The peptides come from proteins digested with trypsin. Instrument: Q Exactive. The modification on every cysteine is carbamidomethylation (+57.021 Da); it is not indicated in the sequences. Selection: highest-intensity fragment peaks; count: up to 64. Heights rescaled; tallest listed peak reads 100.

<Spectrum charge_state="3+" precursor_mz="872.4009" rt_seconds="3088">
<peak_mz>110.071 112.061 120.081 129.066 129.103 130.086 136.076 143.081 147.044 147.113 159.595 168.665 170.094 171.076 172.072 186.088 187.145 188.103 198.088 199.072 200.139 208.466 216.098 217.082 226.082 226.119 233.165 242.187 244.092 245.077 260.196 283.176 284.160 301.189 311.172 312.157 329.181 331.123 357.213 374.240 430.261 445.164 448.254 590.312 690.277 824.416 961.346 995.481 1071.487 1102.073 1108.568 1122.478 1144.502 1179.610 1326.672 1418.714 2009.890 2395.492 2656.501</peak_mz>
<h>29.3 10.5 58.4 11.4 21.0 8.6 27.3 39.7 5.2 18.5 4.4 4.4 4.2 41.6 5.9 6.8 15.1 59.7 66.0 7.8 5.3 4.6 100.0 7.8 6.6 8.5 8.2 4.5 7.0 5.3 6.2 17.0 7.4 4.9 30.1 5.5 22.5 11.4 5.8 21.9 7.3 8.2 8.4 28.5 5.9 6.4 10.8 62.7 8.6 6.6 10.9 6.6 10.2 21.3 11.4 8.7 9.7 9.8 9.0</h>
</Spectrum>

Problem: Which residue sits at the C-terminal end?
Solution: Lysine, K.

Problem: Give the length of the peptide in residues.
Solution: It has 23 residues.

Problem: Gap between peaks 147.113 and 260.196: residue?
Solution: A residue mass of 113.084, that of leucine or isoleucine (L/I), matches the observed gap of 113.083.

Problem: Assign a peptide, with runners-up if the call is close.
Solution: NTLFDENASCHFAIGNAYSENIK
Match confidence: 0.99

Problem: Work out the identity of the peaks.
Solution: H immonium at 110.071 | F immonium at 120.081 | y1-H2O at 129.103 | y1-NH3 at 130.086 | Y immonium at 136.076 | y1 at 147.113 | int(GN) at 172.072 | int(NA) at 186.088 | a2 at 188.103 | b2-H2O at 198.088 | b2-NH3 at 199.072 | b2 at 216.098 | int(SE) at 217.082 | int(EN-H2O) at 226.082 | y2-H2O at 242.187 | int(EN) at 244.092 | int(DE) at 245.077 | y2 at 260.196 | a3 at 301.189 | b3-H2O at 311.172 | b3-NH3 at 312.157 | b3 at 329.181 | int(SEN) at 331.123 | y3-NH3 at 357.213 | y3 at 374.240 | int(CHF) at 445.164 | y5 at 590.312 | y7 at 824.416 | y9 at 995.481 | y10 at 1108.568 | y11 at 1179.610 | y12 at 1326.672